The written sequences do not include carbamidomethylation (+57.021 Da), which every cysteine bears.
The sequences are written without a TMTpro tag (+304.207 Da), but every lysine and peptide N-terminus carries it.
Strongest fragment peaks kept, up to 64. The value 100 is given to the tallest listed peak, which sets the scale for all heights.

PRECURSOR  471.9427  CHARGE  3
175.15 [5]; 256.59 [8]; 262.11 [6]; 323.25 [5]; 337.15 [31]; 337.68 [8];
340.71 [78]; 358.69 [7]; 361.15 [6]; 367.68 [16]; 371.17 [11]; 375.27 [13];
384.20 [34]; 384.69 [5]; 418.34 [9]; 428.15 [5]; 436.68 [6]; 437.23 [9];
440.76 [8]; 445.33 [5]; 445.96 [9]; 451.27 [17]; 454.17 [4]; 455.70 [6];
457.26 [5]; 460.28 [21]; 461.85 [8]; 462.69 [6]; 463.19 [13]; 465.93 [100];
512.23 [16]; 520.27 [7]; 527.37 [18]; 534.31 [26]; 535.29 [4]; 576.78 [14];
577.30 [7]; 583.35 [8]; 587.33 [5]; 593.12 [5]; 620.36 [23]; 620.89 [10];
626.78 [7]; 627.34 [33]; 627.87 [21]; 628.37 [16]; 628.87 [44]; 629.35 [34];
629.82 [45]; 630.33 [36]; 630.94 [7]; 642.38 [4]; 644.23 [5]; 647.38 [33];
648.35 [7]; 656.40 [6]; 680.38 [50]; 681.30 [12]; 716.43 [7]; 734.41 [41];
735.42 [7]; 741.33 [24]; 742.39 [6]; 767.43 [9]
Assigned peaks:
175.15,y1
262.11,y2
337.15,y10 3+
340.71,y6 2+
367.68,b5 2+
375.27,y3
384.20,y7 2+
440.76,y8 2+
460.28,y9-H2O 2+ or b2-NH3
465.93,p-H2O 3+
512.23,y4
520.27,b8 2+
534.31,b3
535.29,b3 isotope
576.78,b9 2+
583.35,y5
620.36,b10 2+
629.35,b4-H2O
647.38,b4
648.35,b4 isotope
680.38,y6
681.30,y6 isotope
716.43,b5-H2O
734.41,b5
735.42,b5 isotope
767.43,y7
Likeliest peptide: TAGLSPAHLSR (99%)
Molecular formula: C55[13C]7H105N17[15N]2O18
Calculated mass: 1412.8061 Da
Backbone bonds with an ion: 9 of 10
Species: Streptomyces formicae

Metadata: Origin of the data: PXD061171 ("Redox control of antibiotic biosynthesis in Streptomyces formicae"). Sampled organism(s): Streptomyces formicae. Experimental condition: material: whole-cell biomass; medium: SFM agar; time: 5 days growth. Cleavage enzyme: trypsin. Instrument: Orbitrap Eclipse (fragmentation by CID). The fragment scans are low resolution (about ±0.5 m/z).